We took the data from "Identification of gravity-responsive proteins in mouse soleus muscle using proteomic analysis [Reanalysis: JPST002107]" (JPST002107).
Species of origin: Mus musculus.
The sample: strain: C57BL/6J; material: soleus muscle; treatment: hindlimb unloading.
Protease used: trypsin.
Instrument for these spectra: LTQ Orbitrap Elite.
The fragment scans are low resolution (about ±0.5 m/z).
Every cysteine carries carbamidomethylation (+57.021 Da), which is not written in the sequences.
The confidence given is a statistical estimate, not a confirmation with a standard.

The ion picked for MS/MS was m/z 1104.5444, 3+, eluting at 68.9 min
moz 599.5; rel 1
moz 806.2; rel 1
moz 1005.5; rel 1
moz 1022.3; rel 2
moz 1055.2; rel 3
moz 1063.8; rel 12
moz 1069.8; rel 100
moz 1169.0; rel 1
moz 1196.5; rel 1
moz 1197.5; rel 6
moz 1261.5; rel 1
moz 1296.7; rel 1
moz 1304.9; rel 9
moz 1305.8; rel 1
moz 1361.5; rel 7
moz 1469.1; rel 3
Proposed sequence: no reliable match